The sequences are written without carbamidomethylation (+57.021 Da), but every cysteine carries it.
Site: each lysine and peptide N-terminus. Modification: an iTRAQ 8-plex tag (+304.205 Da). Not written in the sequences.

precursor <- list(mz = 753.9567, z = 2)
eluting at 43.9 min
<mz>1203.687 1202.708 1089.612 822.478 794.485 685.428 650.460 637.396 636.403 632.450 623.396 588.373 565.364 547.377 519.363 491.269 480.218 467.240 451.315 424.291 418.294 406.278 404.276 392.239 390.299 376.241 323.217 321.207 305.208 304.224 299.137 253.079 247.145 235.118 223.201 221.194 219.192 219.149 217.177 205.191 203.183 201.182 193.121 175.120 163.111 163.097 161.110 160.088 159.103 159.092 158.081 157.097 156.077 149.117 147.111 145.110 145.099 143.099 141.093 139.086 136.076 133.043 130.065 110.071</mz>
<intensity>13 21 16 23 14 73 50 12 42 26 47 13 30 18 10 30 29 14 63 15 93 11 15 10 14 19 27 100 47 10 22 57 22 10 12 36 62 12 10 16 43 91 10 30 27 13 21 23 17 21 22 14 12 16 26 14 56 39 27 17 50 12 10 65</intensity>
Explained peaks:
- 451.315: y(1) +K
- 588.373: y(2) +H
- 685.428: y(3) +P
- 1089.612: y(6) +FAW
- 418.294: b(1) +I
- 565.364: b(2) +F
- 636.403: b(3) +A
- 822.478: b(4) +W
- 390.299: a(1)
- 794.485: a(4)
- 110.071: imm(H)
- 159.092: imm(W)
Candidates, best first:
1. IFAWPHK 0.98
Error: +1.3 ppm
Explained intensity: 25%
Measured neutral mass: 1505.899 Da
Order taken from the database: none

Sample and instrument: The sample under study is from Penaeus vannamei. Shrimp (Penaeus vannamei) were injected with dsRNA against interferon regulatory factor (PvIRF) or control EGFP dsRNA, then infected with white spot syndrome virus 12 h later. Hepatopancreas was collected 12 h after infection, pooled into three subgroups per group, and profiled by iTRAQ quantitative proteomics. Recorded for this sample: material: hepatopancreas; treatment: white spot syndrome virus infection; time: 12 h post infection. Proteins were subjected to digestion with trypsin. The peptides were measured on Q Exactive HF.